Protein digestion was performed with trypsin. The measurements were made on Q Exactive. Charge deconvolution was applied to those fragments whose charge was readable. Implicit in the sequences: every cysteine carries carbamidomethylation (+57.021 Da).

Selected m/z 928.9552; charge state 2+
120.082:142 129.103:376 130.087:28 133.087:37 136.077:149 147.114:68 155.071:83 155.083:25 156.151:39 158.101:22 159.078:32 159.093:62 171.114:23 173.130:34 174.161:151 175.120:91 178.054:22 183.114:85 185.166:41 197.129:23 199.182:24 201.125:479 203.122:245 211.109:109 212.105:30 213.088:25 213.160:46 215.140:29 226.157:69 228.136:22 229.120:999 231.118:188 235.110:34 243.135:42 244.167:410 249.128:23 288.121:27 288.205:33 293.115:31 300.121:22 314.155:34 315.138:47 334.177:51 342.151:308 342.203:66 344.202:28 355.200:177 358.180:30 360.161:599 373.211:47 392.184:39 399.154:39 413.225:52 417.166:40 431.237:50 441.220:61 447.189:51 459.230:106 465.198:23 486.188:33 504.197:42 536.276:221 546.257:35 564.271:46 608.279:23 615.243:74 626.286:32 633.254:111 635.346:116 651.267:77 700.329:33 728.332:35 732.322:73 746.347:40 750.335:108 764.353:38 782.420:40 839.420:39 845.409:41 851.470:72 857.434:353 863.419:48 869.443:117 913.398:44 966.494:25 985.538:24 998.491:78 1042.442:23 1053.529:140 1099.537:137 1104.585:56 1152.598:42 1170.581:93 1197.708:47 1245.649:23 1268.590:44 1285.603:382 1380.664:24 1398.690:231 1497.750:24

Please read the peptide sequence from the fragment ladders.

Precursor m/z 928.9552, charge 2+, neutral mass 1855.896 Da.

For the y series, read from the C-terminus and start from water plus a proton (19.018):
y1 147.114: +128.096 = K
y2 244.167: +97.053 = P
y3 373.211: +129.044 = E
y4 536.276: +163.065 = Y
y5 635.346: +99.070 = V
y6 782.420: +147.074 = F
y7 869.443: +87.023 = S
y8 998.491: +129.048 = E
y9 1099.537: +101.046 = T
y10 1170.581: +71.044 = A
y11 1285.603: +115.022 = perhaps D
y12 1398.690: +113.087 = L/I
y13 1497.750: +99.060 = V
Subtract the last y ion from the whole peptide (MH+): 359.15 = an open gap

b ladder, starting at 1.007 for a proton, read from the N-terminus:
b2 229.120: +228.113 = tentatively D + L/I, or E + V, or M + P, order unknown
b3 360.161: +131.041 = M
b4 459.230: +99.069 = V

Together the steps give [gap 228.113]MVL[gap 115.022]ATESFVYEPK, with each open stretch written as its mass. L is written for L/I.

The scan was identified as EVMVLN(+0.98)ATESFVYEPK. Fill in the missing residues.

228.113 = EV (calculated 228.111)
115.022 = N(+0.98) (calculated 115.027)
The whole peptide comes to 1855.891 Da, against 1855.896 measured.

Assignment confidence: confident
Peak assignments: y1 +K 147.114, y2 +P 244.167, y3 +E 373.211, y4 +Y 536.276, y5 +V 635.346, y6 +F 782.420, y7 +S 869.443, y8 +E 998.491, y9 +T 1099.537, y10 +A 1170.581, y11 +N(+0.98) 1285.603, y12 +L 1398.690, y13 +V 1497.750, b2 +EV 229.120, b3 +M 360.161, b4 +V 459.230, y1-H2O 129.103, y1-NH3 130.087, y2-H2O 226.157, y3-H2O 355.200, b2-H2O 211.109, b3-H2O 342.151, b4-H2O 441.220, a2 201.125, a4 431.237, internal VL-CO 185.166, internal VM-CO 203.122, internal VL 213.160, internal VM 231.118, internal SF 235.110, internal N(+0.98)AT 288.121, internal YE 293.115, internal SFV 334.177, internal MVL 344.202, internal VYE 392.184, internal N(+0.98)ATE 417.166, internal TESF 465.198, immonium F 120.082, immonium Y 136.077